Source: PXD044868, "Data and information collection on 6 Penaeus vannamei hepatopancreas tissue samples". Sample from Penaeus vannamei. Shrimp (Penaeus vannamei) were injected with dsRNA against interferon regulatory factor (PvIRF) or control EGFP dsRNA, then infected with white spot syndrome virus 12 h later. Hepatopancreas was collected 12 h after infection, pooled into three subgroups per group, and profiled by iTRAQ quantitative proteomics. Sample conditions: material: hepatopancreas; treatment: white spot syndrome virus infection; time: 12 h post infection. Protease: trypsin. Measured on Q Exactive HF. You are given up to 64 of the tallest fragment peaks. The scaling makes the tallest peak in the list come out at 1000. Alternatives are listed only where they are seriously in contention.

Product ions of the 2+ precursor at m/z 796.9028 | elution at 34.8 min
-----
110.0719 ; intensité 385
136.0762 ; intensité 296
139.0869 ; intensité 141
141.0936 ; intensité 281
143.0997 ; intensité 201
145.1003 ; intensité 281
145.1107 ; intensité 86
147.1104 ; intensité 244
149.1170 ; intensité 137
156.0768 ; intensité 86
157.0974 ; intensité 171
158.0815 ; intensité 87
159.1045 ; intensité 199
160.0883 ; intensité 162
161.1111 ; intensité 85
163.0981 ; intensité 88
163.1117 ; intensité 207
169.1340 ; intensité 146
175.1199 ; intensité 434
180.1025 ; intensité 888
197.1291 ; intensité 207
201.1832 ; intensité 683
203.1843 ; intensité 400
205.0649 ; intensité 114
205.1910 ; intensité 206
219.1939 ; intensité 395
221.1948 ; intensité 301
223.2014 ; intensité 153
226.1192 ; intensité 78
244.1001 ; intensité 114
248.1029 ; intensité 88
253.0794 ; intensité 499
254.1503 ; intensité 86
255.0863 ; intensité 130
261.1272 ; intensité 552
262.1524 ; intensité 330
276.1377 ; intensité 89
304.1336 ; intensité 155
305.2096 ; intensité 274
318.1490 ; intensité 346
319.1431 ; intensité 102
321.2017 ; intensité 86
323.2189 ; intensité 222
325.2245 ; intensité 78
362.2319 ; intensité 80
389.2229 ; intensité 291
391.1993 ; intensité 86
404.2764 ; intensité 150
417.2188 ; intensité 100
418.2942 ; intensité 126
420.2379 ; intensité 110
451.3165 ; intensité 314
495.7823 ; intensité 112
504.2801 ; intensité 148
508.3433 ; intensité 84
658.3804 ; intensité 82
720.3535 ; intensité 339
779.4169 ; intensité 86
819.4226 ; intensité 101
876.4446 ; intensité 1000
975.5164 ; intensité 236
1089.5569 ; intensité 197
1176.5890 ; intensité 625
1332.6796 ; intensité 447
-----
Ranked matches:
* LM[+15.9949]GVSNVGVSEIESR (confidence 0.99)
PTMs: oxidation on M2 | Chemical formula: C65H113N19O25S | Precursor mass error: +2.2 ppm | Bond coverage: 12 of 14 | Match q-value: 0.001 | Protein: Spectrin alpha chain (C7M84_018870, A0A3R7LUE4) | Protein positions: 1778-1792 | Species: Penaeus vannamei
Fragment matches:
ion	m/z
y1	175.12
y2	262.15
y3	391.20
y4	504.28
y6	720.35
y7	819.42
y8	876.44
y9	975.52
y10	1089.56
y11	1176.59
y13	1332.68
b2	261.13
b3	318.15
b4	417.22
b2-CH4SO	197.13
b3-CH4SO	254.15
a4	389.22
int. M[+15.9949]GV	304.13